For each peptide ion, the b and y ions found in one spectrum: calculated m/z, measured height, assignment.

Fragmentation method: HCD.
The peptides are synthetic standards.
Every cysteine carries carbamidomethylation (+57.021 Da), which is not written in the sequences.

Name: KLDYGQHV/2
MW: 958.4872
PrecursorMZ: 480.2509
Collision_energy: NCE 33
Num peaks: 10
118.086 89 y1+
255.145 999 y2+
357.213 104 b3+
383.204 75 y3+
421.711 89 b7++
440.225 209 y4+
603.289 388 y5+
705.357 328 b6+
718.315 746 y6+
831.400 611 y7+

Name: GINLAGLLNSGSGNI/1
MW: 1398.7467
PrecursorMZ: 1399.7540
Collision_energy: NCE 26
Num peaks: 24
246.145 10 y2+
285.156 90 b3+
303.166 10 y3+
390.198 30 y4+
398.240 140 b4+
447.220 90 y5+
469.277 310 b5+
526.298 290 b6+
534.252 290 y6+
639.382 999 b7+
648.295 659 y7+
752.466 909 b8+
761.379 889 y8+
866.509 370 b9+
874.463 200 y9+
931.484 849 y10+
953.541 549 b10+
1002.521 400 y11+
1010.563 130 b11+
1097.595 240 b12+
1115.605 160 y12+
1154.616 110 b13+
1229.648 200 y13+
1268.659 240 b14+

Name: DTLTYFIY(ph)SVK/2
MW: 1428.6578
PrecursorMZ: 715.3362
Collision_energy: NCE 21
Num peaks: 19
147.113 70 y1+
217.082 200 b2+
246.181 10 y2+
330.166 200 b3+
333.213 120 y3+
431.214 490 b4+
500.233 30 y7++
550.757 70 y8++
594.277 90 b5+
607.299 480 y9++
657.823 30 y10++
689.327 320 y5+
741.345 100 b6+
836.395 999 y6+
854.429 60 b7+
999.459 919 y7+
1097.459 40 b8+
1100.506 799 y8+
1213.590 130 y9+

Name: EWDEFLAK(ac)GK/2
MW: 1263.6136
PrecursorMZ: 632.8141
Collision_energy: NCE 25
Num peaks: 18
147.113 50 y1+
204.134 410 y2+
316.129 150 b2+
353.218 20 y6++
374.240 420 y3+
431.156 60 b3+
445.277 999 y4+
475.253 40 y8++
558.361 909 y5+
560.199 40 b4+
568.293 50 y9++
705.429 919 y6+
707.267 40 b5+
820.351 40 b6+
834.472 370 y7+
891.388 30 b7+
949.499 909 y8+
1061.494 40 b8+

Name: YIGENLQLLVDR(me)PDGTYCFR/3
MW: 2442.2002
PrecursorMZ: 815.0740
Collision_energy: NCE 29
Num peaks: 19
277.155 110 b2+
334.176 30 b3+
463.219 20 b4+
577.262 10 b5+
593.277 70 y9++
650.791 30 y10++
690.346 20 b6+
700.325 70 y11++
756.867 130 y12++
803.350 70 y6+
813.409 170 y13++
877.438 250 y14++
933.980 130 y15++
991.002 200 y16++
1015.430 20 y8+
1055.523 80 y17++
1084.034 999 y18++
1140.576 40 y19++
1185.547 10 y9+

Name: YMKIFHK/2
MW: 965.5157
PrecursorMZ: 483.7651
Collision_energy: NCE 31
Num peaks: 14
147.113 250 y1+
284.172 340 y2+
295.111 120 b2+
336.713 160 y5++
402.233 250 y6++
410.712 20 b6++
423.206 50 b3+
431.240 320 y3+
536.290 160 b4+
544.324 509 y4+
672.419 999 y5+
683.359 70 b5+
803.460 380 y6+
820.417 140 b6+

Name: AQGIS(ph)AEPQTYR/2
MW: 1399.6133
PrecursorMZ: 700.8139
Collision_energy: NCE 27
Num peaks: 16
175.119 50 y1+
200.103 350 b2+
257.124 230 b3+
338.182 60 y2+
370.208 80 b4+
439.230 100 y3+
567.289 30 y4+
572.755 10 y9++
601.266 30 y10++
664.341 999 y5+
737.287 60 b7+
793.384 230 y6+
864.421 150 y7+
1031.419 280 y8+
1144.503 20 y9+
1201.525 200 y10+

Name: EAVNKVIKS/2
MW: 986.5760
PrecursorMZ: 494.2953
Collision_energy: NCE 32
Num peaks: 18
106.050 93 y1+
201.087 752 b2+
234.145 999 y2+
300.155 82 b3+
344.721 155 y6++
347.229 268 y3+
394.255 278 y7++
414.198 51 b4+
429.774 237 y8++
441.774 247 b8++
446.297 216 y4+
542.293 124 b5+
574.392 206 y5+
641.362 443 b6+
688.435 577 y6+
754.446 288 b7+
787.504 433 y7+
858.541 82 y8+